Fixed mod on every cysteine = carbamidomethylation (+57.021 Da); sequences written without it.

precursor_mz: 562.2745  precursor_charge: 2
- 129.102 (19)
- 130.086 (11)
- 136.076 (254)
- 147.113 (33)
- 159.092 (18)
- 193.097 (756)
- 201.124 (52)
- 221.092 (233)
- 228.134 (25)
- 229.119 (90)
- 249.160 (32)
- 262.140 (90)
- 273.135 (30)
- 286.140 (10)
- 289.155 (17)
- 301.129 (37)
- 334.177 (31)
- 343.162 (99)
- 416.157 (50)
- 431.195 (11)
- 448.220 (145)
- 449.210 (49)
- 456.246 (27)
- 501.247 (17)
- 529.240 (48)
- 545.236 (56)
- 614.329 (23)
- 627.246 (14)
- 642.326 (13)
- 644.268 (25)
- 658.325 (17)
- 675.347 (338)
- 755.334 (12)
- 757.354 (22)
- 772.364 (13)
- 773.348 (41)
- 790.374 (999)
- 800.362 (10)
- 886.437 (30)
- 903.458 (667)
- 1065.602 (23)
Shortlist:
1. GYIDINWDK | very strong, 99%
Mods: none
Molecular formula: C52H74N12O16
Calculated mass: 1122.5346 Da
Matched intensity: 94%
Bonds covered: 6 of 8
Precursor neutral mass: 1122.534 Da
Labelled peaks: y1-H2O 129.10, y1-NH3 130.09, Y immonium 136.08, y1 147.11, W immonium 159.09, a2 193.10, int(ID-CO) 201.12, b2 221.09, int(IN) 228.13, int(ID) 229.12, y2 262.14, int(NW-CO) 273.14, int(NW) 301.13, b3 334.18, int(DIN) 343.16, int(NWD) 416.16, b4-H2O 431.20, y3 448.22, int(IDIN) 456.25, int(DINW) 529.24, y4-NH3 545.24, b6-H2O 658.33, y5 675.35, y6-H2O 772.36, y6-NH3 773.35, y6 790.37, y7-NH3 886.44, y7 903.46

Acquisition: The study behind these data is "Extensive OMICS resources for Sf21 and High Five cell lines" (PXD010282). Species in the dataset: Spodoptera frugiperda and Trichoplusia ni. Sample details: strain: High Five; material: cells; extract: tryptic peptides, high pH reversed-phase prefractionated; method: MaxQuant Andromeda peak list, HCD FTMS. Enzymatic digestion was performed using trypsin. Multiply charged fragments may be listed at their singly charged m/z, since the data were charge-deconvoluted.